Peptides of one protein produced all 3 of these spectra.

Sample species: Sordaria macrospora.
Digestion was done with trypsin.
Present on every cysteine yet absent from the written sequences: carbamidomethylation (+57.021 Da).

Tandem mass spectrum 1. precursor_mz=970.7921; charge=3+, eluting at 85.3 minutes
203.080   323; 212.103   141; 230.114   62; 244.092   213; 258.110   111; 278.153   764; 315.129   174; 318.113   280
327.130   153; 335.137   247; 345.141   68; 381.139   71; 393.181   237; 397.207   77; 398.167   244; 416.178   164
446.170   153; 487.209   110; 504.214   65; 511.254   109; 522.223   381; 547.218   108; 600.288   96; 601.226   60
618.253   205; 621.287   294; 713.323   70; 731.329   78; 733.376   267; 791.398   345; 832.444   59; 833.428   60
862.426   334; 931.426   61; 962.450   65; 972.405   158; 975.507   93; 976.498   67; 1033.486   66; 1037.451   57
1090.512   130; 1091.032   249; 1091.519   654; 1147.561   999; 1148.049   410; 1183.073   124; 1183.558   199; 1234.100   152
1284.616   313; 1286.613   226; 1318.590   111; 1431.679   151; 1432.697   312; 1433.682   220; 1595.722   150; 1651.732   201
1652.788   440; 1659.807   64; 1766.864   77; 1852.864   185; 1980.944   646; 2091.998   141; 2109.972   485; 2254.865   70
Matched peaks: 278.15 is y2 +MK | 393.18 is y3 +D | 522.22 is y4 +E | 621.29 is y5 +V | 791.40 is y7 +GL | 862.43 is y8 +A | 975.51 is y9 +I | 1147.56 is y11 +GD | 1284.62 is y12 +H | 1431.68 is y13 +F | 1090.51 is y21++ | 318.11 is b3 +MAD | 446.17 is b4 +Q | 547.22 is b5 +T | 618.25 is b6 +A | 731.33 is b7 +L | 931.43 is b9 +AE | 504.21 is y4-H2O | 2092.00 is y20-NH3 | 601.23 is b6-NH3 | 713.32 is b7-H2O | 258.11 is AEG internal | 315.13 is ADQ internal | 327.13 is DQT-H2O internal | 345.14 is DQT internal | 416.18 is ADQT internal
Match: MADQTALAEGASIGYFHGDIAGLVEDMK
Conf.: almost certain
Next best: -

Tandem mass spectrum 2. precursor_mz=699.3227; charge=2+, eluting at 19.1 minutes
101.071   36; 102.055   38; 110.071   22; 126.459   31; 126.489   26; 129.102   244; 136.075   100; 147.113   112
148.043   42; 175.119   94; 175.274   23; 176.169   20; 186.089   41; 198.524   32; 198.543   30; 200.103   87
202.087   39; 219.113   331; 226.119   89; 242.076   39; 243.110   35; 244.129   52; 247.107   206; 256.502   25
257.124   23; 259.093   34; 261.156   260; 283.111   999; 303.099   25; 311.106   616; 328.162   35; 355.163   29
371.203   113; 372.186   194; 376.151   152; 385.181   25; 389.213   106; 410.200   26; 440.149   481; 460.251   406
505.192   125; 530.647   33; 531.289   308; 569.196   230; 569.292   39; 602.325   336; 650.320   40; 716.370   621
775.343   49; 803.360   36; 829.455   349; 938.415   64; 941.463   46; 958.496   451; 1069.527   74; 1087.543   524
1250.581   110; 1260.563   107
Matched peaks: 147.11 is y1 +K | 261.16 is y2 +N | 389.21 is y3 +Q | 460.25 is y4 +A | 531.29 is y5 +A | 602.33 is y6 +A | 716.37 is y7 +N | 829.46 is y8 +I | 958.50 is y9 +E | 1087.54 is y10 +E | 311.11 is b2 +M[Oxidation]Y | 440.15 is b3 +E | 569.20 is b4 +E | 129.10 is y1-H2O | 244.13 is y2-NH3 | 371.20 is y3-H2O | 372.19 is y3-NH3 | 941.46 is y9-NH3 | 1069.53 is y10-H2O | 247.11 is b2-CH4SO | 376.15 is b3-CH4SO | 505.19 is b4-CH4SO | 803.36 is b7-CH4SO | 283.11 is a2 | 186.09 is NA internal | 200.10 is AQ internal | 243.11 is QN internal | 257.12 is NAA internal | 259.09 is EE internal | 328.16 is NAAA internal | 385.18 is AAQN internal | 101.07 is Imm-Q | 102.06 is Imm-E | 136.08 is Imm-Y
Match: M[Oxidation]YEEINAAAQNK
Conf.: almost certain
Next best: -

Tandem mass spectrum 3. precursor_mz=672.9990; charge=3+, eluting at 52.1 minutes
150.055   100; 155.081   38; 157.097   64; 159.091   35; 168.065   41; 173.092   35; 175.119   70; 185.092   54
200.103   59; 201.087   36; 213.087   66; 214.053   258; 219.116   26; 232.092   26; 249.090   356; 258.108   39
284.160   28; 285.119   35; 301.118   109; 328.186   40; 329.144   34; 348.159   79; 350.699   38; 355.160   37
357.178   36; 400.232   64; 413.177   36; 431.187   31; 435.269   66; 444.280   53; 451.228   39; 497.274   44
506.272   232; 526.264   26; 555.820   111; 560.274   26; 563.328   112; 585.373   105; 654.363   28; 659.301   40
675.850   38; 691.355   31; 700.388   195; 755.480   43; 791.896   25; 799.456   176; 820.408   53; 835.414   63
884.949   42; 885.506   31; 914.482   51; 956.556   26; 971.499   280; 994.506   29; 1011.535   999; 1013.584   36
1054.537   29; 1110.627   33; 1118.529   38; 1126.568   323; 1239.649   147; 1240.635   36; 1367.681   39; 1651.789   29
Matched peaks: 175.12 is y1 +R | 435.27 is y3 +FL | 563.33 is y4 +Q | 700.39 is y5 +H | 350.70 is y5++ | 799.46 is y6 +V | 400.23 is y6++ | 914.48 is y7 +D | 1011.54 is y8 +P | 506.27 is y8++ | 1126.57 is y9 +D | 1239.65 is y10 +L | 791.90 is y14++ | 835.41 is y15++ +S | 884.95 is y16++ +V | 249.09 is b2 +TM[Oxidation] | 348.16 is b3 +V | 994.51 is y8-NH3 | 675.85 is y11-NH3++ | 185.09 is b2-CH4SO | 284.16 is b3-CH4SO | 200.10 is AQ internal | 213.09 is DP internal | 232.09 is SGS internal | 357.18 is QLD internal
Match: TM[Oxidation]VSGSAQLDPDVHQFLR
Conf.: almost certain
Next best: -

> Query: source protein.
AMP-dependent synthetase/ligase domain-containing protein (SMACR_02381, A0A8S8ZQL4).

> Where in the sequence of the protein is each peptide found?
MADQTALAEGASIGYFHGDIAGLVEDMK (311-338), TMVSGSAQLDPDVHQFLR (418-435), MYEEINAAAQNK (691-702).

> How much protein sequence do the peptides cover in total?
58 of 705 residues; coverage 8%.